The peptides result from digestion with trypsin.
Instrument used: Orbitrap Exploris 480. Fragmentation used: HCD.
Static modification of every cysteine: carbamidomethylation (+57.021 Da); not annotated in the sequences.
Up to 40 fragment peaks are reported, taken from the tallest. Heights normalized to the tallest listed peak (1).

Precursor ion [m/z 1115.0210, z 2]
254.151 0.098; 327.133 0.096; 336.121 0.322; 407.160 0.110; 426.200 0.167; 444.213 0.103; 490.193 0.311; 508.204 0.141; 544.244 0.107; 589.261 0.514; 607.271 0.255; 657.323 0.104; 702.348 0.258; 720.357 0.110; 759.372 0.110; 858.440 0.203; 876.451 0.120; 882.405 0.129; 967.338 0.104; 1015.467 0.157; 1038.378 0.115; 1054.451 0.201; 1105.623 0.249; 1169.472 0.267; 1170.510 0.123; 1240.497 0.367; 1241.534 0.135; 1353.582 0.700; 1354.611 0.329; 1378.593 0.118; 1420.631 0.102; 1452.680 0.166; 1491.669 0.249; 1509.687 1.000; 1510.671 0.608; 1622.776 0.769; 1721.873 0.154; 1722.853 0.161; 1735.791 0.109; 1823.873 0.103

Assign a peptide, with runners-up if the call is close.
YGDATVLGVLADGDHYSYEAL
Certainty: 0.99

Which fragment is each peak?
882.405 → y7
1054.451 → y9
1169.472 → y10
1240.497 → y11
1353.582 → y12
1452.680 → y13
1509.687 → y14
1622.776 → y15
336.121 → b3
407.160 → b4
508.204 → b5
607.271 → b6
720.357 → b7
876.451 → b9
1491.669 → y14-H2O
490.193 → b5-H2O
589.261 → b6-H2O
702.348 → b7-H2O
759.372 → b8-H2O
858.440 → b9-H2O

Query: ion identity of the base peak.
The peak at m/z 1509.687 belongs to y14, i.e. the last 14 residues (GVLADGDHYSYEAL), charge 1+.

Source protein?
Cyclic nucleotide-binding domain protein (MXAN_6248, Q1CYZ6), residues 148 to 168.

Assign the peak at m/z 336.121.
m/z 336.121 is due to b3, that is, the first 3 residues (YGD), charge 1+.